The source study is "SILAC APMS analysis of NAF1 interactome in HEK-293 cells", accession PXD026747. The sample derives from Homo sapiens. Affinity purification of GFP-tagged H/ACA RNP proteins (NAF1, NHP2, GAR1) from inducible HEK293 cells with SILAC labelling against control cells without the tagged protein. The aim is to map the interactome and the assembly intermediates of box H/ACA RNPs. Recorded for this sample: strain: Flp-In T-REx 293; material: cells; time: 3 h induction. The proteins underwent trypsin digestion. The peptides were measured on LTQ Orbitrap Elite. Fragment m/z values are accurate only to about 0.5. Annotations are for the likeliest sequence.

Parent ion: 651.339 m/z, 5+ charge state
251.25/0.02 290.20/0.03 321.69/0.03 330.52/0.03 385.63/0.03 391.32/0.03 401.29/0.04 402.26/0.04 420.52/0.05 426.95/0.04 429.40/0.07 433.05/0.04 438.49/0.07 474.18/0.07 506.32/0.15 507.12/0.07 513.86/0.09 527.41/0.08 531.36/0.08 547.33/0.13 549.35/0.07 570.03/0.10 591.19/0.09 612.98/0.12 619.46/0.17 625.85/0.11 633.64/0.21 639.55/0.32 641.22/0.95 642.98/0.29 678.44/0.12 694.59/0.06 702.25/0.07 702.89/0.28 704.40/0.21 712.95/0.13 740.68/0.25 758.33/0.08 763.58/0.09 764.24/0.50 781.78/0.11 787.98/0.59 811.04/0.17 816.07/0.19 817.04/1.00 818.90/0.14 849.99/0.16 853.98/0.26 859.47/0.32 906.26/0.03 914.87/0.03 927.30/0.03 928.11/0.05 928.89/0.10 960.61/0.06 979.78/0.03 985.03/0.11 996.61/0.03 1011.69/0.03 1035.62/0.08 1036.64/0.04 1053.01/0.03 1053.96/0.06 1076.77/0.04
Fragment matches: 401.29 is y7++, 712.95 is y12++, 547.33 is y14+++, 928.11 is y16++, 985.03 is y17++, 1053.01 is y18++, 764.24 is y20+++, 859.47 is y23+++, 549.35 is b4, 678.44 is b5, 914.87 is b16++, 979.78 is b17++, 402.26 is b3-H2O
Best match: ER[+6.0201]QEEQSAAIHISETLEQK[+4.0251]PHFESSTVK[+4.0251], probability 99%
Elemental formula: C132[13C]6H212[2H]8N40O50
Explained intensity: 18%
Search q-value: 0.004
Protein: Band 4.1-like protein 3 (EPB41L3, Q9Y2J2)
Taxon: Homo sapiens
Neutral mass: 3251.659 Da
Order not shown by the fragments: E1-E4, Q6-A8, A9-I10, S13-E14, T15-L16, Q18-H21, F22-K28